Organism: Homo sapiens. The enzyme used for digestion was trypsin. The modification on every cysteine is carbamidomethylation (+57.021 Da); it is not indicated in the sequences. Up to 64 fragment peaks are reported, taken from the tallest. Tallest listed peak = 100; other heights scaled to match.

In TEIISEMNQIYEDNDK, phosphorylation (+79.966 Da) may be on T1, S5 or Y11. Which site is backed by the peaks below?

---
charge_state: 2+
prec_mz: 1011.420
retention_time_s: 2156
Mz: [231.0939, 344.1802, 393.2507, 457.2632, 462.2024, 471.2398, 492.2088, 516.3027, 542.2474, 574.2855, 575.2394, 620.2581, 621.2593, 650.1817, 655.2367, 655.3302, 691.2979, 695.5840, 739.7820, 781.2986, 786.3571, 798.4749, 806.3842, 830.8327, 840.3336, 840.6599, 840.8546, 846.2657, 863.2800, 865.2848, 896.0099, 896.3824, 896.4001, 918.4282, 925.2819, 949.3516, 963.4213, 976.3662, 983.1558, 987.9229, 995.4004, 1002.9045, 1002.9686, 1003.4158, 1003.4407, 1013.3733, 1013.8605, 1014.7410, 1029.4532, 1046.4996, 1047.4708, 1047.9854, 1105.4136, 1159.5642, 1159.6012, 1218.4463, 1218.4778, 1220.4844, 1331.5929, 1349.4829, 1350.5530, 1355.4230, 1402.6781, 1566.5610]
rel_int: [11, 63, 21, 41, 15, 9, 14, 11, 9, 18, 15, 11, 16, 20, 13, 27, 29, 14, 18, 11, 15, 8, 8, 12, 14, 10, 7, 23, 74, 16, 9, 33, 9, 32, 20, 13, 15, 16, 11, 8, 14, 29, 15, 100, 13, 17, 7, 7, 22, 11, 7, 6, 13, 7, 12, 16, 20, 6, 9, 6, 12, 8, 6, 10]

The modified site is Y11, giving TEIISEMNQIY[Phospho]EDNDK. Modification at Y11 explains y6 at 863.2800, b8 at 918.4282 and y9 at 1218.4778; modification at S5 does not. Y11 accounts for b3 at 344.1802, b4 at 457.2632 and y6 at 863.2800, which T1 cannot do.

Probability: 0.90
Interpreted peaks: y6 863.2800; b3 344.1802; b4 457.2632; y14 2+ 896.3824; b8 918.4282; precursor-NH3 2+ 1002.9045; b6-H2O 655.3302; y6-NH3 846.2657; b9-NH3 1029.4532; y9 1218.4778; y11 2+ 739.7820; y7 976.3662; b7-H2O 786.3571; y13-H2O 2+ 830.8327; b2 231.0939; y5 620.2581; b9 1046.4996; b10 1159.5642; y10 1349.4829